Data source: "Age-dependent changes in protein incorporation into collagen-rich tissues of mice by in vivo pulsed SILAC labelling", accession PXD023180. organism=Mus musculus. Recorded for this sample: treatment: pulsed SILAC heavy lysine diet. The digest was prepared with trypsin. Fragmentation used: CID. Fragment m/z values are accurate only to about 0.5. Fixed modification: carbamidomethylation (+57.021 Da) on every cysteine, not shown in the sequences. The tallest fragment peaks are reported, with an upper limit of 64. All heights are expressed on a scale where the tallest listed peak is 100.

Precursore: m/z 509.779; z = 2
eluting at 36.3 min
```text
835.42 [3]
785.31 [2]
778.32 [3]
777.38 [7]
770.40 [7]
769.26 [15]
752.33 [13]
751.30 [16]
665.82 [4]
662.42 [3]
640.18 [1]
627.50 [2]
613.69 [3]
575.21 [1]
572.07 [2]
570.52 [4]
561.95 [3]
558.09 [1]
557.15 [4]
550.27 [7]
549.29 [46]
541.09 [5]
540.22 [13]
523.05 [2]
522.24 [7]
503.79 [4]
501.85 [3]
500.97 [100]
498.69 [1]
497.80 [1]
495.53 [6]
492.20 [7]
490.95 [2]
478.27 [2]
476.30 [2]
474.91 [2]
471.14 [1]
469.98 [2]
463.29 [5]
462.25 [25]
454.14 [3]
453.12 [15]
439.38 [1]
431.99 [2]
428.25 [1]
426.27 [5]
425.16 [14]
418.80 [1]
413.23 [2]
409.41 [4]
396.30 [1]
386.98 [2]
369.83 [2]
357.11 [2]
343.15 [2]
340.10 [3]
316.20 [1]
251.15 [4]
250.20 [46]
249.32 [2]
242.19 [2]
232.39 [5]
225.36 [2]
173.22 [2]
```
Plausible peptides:
* QLDLSPDPK[+6.0201], 0.99
Modifications: a heavy SILAC label on K9
Formula: C38[13C]6H73N11O16
Monoisotopic mass: 1017.5438 Da
Explained intensity: 71%
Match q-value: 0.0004
From protein: Collagen alpha-3(VI) chain (Col6a3, E9PWQ3)
Position in protein: 2645-2653
Order taken from the database: Q1-L2, P6-D7, P8-K9
Identified fragments:
250.20 → y2
462.25 → y4
549.29 → y5
662.42 → y6
777.38 → y7
242.19 → b2
557.15 → b5
769.26 → b7
340.10 → b3-NH3
453.12 → b4-NH3
540.22 → b5-NH3
751.30 → b7-H2O
500.97 → p-H2O^2
454.14 → b4-NH3 iso1
463.29 → y4 iso1
541.09 → b5-NH3 iso1
550.27 → y5 iso1
558.09 → b5 iso1
770.40 → b7 iso1
778.32 → y7 iso1